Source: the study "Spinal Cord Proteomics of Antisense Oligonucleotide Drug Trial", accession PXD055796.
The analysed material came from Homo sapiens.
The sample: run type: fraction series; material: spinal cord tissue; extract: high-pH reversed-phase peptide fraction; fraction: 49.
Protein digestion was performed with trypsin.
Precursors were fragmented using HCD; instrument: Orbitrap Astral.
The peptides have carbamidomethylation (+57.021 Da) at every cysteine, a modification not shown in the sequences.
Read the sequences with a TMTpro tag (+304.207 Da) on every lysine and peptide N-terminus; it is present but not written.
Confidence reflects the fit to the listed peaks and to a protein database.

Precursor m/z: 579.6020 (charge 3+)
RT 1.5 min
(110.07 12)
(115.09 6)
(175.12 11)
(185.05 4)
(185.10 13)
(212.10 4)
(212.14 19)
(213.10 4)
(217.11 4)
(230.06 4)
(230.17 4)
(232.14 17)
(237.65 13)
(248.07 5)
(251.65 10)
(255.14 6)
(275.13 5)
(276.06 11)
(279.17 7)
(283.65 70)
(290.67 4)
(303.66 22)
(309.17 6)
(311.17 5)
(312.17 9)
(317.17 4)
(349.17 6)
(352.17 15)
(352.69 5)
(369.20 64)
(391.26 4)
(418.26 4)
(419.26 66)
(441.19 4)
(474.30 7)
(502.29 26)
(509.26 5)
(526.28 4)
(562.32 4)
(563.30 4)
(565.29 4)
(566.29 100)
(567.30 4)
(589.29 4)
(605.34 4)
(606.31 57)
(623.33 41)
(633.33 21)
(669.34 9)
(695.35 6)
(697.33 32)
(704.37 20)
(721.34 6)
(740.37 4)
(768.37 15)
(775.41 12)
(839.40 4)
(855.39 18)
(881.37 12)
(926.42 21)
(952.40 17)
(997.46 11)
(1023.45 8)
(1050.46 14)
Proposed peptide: NM[Oxidation]MAACDPR[Deamidated]HGR
ID confidence: probable
PTMs: oxidation on M2 and citrullination on R9
Calculated monoisotopic mass: 1735.7877 Da
Intensity explained: 70%
Residues the ladder does not order: C6-D7
Peak labels: Imm-H at 110.07, y1 at 175.12, y3^2 at 185.10, y2 at 232.14, int(CD-28) at 248.07, int(PR[Deamidated]) at 255.14, int(CD) at 276.06, y5-17^2 at 303.66, y5^2 at 312.17, y3-17 at 352.17, y3 at 369.20, a1 at 391.26, b1 at 419.26, y7-17^2 at 441.19, b2-64 at 502.29, y4-17 at 509.26, y4 at 526.28, b2 at 566.29, y5-17 at 606.31, y5 at 623.33, b3-64 at 633.33, a3 at 669.34, b3 at 697.33, b4-64 at 704.37, y6-17 at 721.34, a4 at 740.37, b4 at 768.37, b5-64 at 775.41, b5 at 839.40, y7-17 at 881.37, y8-17 at 952.40, b7-64 at 1050.46